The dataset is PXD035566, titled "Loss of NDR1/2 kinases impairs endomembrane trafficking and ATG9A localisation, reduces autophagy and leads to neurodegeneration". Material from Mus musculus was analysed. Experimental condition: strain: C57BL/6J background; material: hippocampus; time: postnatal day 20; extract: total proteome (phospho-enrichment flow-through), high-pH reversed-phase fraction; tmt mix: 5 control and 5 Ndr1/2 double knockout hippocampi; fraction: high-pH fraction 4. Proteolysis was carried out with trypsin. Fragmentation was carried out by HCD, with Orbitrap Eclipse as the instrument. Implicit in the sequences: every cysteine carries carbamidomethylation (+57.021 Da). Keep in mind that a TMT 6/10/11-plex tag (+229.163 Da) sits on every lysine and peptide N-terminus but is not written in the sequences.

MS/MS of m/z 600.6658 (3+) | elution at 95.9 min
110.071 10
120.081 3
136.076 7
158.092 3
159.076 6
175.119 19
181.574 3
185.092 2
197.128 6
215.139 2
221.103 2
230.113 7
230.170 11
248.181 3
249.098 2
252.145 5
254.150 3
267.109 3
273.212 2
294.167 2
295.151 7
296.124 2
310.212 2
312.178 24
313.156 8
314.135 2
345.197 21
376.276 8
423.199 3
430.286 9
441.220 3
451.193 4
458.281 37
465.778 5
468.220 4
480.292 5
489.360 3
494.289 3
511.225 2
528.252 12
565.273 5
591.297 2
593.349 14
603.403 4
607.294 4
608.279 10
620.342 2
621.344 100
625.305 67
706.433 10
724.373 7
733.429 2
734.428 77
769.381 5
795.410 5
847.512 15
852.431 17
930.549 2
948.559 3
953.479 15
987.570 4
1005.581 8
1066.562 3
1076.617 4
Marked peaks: 175.119 [y1 +R], 312.178 [y2 +H], 441.220 [y3 +E], 528.252 [y4 +S], 625.305 [y5 +P], 313.156 [y5++], 724.373 [y6 +V], 795.410 [y7 +A], 852.431 [y8 +G], 953.479 [y9 +T], 1066.562 [y10 +L], 345.197 [b1 +D], 458.281 [b2 +L], 621.344 [b3 +Y], 734.428 [b4 +I], 847.512 [b5 +L], 948.559 [b6 +T], 1005.581 [b7 +G], 1076.617 [b8 +A], 158.092 [y1-NH3], 294.167 [y2-H2O], 295.151 [y2-NH3], 511.225 [y4-NH3], 607.294 [y5-H2O], 608.279 [y5-NH3], 930.549 [b6-H2O], 987.570 [b7-H2O], 430.286 [a2], 593.349 [a3], 706.433 [a4], 159.076 [internal TG], 185.092 [internal PS], 197.128 [internal VP], 215.139 [internal LT], 230.113 [internal TGA], 249.098 [internal EH-H2O], 267.109 [internal EH], 296.124 [internal PSE-H2O], 314.135 [internal PSE], 451.193 [internal PSEH], 110.071 [immonium H], 136.076 [immonium Y], 230.170 [whole tag]
Sequences that fit:
1. DLYILTGAVPSEHR | 99%
Modified residues: only the fixed ones
Molecular formula: C78[13C]4H131N20[15N]O24
Calculated mass: 1798.9780 Da
Precursor mass error: -1.4 ppm
Intensity explained: 89%
Bonds covered: 13 of 13
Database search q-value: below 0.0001
Species: Mus musculus
Stretches of unproven order: none